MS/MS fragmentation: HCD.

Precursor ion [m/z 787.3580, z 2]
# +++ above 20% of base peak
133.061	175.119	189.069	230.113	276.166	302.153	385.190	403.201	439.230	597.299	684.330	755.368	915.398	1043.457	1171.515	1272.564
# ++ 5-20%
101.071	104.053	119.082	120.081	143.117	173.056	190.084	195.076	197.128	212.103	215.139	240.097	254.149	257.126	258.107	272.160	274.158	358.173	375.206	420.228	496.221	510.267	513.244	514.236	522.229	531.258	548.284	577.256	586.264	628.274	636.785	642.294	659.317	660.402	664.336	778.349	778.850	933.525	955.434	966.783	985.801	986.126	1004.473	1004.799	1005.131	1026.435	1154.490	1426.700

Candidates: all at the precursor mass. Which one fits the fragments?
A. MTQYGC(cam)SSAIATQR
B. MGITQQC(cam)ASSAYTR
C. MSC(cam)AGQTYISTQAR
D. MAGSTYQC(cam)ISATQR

Chosen: B (MGITQQC(cam)ASSAYTR).

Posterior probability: 0.99
Ions assigned:
imm(Q): 101.071
imm(M): 104.053
y1: 175.119
b2: 189.069
internal IT-H2O: 197.128
internal TQ-H2O: 212.103
internal IT: 215.139
internal TQ: 230.113
internal GIT-H2O: 254.149
internal QQ: 257.126
internal GIT: 272.160
a3: 274.158
y2: 276.166
b3: 302.153
internal TQQ: 358.173
a4: 375.206
b4-H2O: 385.190
b4: 403.201
y3: 439.230
y4: 510.267
b5-H2O: 513.244
b5-NH3: 514.236
y9++: 522.229
b5: 531.258
y10-H2O++: 577.256
y10++: 586.264
y5: 597.299
y11-NH3++: 628.274
y11++: 636.785
b6-NH3: 642.294
b6: 659.317
y6: 684.330
y7: 755.368
parent-H2O++: 778.349
parent-NH3++: 778.850
y8: 915.398
y9-NH3: 1026.435
y9: 1043.457
y10-NH3: 1154.490
y10: 1171.515
y11: 1272.564